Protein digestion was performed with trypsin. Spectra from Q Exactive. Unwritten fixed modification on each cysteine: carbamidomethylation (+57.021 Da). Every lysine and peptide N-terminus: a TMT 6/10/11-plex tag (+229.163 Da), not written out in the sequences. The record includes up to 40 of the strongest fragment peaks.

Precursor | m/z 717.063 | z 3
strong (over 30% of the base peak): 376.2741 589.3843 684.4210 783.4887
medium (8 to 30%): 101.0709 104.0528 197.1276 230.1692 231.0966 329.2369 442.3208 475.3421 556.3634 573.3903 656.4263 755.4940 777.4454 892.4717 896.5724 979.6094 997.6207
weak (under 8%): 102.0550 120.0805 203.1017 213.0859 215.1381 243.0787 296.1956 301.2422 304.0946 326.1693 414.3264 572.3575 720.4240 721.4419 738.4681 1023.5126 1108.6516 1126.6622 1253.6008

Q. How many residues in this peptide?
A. Residue count: 15.

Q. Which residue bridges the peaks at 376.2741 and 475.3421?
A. Observed 99.0680, residue mass 99.0684, matched to valine (V).

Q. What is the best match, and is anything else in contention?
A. VINQVLTEMDGMNVK, firm

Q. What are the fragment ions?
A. 101.0709 = immonium Q, 102.0550 = immonium E, 104.0528 = immonium M, 197.1276 = int. LT-H2O, 203.1017 = int. TE-CO, 213.0859 = int. TE-H2O, 215.1381 = int. LT, 230.1692 = intact tag, 231.0966 = int. TE, 301.2422 = a1, 304.0946 = int. MDG, 329.2369 = b1, 376.2741 = y1, 414.3264 = a2, 442.3208 = b2, 475.3421 = y2, 556.3634 = b3, 572.3575 = y3-NH3, 589.3843 = y3, 656.4263 = a4, 684.4210 = b4, 720.4240 = y4, 755.4940 = a5, 777.4454 = y5, 783.4887 = b5, 892.4717 = y6, 896.5724 = b6, 979.6094 = b7-H2O, 997.6207 = b7, 1023.5126 = y7, 1108.6516 = b8-H2O, 1126.6622 = b8, 1253.6008 = y9

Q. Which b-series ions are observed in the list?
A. b1, b2, b3, b4, b5, b6, b7 and b8.